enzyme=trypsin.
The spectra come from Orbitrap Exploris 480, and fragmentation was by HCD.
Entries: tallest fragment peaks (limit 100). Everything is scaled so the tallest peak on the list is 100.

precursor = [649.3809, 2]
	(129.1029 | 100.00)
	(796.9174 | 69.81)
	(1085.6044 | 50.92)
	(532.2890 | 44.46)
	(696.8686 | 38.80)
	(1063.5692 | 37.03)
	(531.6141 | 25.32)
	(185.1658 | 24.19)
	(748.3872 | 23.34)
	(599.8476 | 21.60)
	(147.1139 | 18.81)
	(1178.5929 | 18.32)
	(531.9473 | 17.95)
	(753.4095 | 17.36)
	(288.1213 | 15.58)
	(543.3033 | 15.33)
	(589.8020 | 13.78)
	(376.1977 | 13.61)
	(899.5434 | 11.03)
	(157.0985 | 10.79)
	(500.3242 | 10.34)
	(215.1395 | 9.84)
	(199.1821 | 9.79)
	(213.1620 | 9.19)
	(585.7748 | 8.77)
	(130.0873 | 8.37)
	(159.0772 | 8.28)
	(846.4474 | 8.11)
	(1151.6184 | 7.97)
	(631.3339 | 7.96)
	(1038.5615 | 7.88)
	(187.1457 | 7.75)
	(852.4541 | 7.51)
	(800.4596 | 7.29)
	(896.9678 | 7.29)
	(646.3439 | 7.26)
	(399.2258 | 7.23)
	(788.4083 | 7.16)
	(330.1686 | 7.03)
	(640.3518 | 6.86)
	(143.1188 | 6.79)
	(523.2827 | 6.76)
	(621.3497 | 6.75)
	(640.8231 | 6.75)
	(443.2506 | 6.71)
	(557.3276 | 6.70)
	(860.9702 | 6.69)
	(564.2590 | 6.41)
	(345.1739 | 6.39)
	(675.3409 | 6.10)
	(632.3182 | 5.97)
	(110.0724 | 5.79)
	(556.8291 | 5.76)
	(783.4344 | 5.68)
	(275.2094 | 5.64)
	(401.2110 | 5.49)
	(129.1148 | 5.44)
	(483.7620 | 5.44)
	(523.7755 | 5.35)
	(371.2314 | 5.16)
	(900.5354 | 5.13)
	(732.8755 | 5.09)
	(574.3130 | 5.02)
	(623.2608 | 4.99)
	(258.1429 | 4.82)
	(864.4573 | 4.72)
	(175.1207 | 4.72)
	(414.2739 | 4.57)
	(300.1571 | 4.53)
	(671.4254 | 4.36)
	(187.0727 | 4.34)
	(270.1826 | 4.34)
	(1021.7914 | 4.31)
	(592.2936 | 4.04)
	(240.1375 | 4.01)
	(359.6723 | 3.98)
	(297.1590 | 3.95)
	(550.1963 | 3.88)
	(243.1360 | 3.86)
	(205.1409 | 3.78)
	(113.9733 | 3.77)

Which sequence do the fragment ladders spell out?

Given a precursor m/z of 649.3809 and a charge of 2+, the neutral mass equals 1296.747 Da.

y ions read from the C-terminal end; the starting point is water plus a proton (19.018):
y1 147.1139: +128.0961 = K
y(n) 414.2739: +267.1600 = a gap of unknown composition
y(n) 671.4254: +257.1515 = a gap consistent with E + K, or R + T
y(n) 800.4596: +129.0342 = E
y(n) 899.5434: +99.0838 = V
y(n) 1085.6044: +186.0610 = a gap consistent with W, or A + D, or E + G
Beyond the last y ion, up to the whole peptide (MH+): 212.15 = a gap consistent with L/I + V

b-ion ladder, read starting at the N-terminus, from a single proton (1.007):
b2 213.1620: +212.1547 = a gap consistent with L/I + V
b3 270.1826: +57.0206 = G
b4 399.2258: +129.0432 = E
b(n) 783.4344: +384.2086 = a gap of unknown composition
b(n) 1038.5615: +255.1271 = a gap of unknown composition
(MH+ - H2O) less the final b ion: 241.18 = a gap consistent with K + L/I

Across the two ladders, b 783.4344 to the complement of y 671.4254: 156.10 = R
Across the two ladders, b 783.4344 to the complement of y 414.2739: 101.05 = T
Across the two ladders, b 1038.5615 to the complement of y 414.2739: 154.07 = a gap consistent with G + P
Across the two ladders, b 1038.5615 to the complement of y 147.1139: 113.09 = L/I

So far the sequence reads [212.1547]GEVERT[154.07]LK, with masses in place of the unread parts. Leu and Ile weigh the same, so both are written L.

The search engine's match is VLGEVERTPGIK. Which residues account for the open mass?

212.1547 = VL (calculated 212.152)
154.07 = PG (calculated 154.074)
The peptide's calculated mass is 1296.740 Da.

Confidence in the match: 99%
Peak annotations:
y1-H2O: 129.10
imm. R: 129.11
y1-NH3: 130.09
y1: 147.11
a2: 185.17
b2: 213.16
b3: 270.18
internal LGE: 300.16
a4: 371.23
b4: 399.23
y4: 414.27
y10^2: 543.30
y11^2: 599.85
y6: 671.43
b7: 783.43
y7: 800.46
y8: 899.54
b10: 1038.56
y10: 1085.60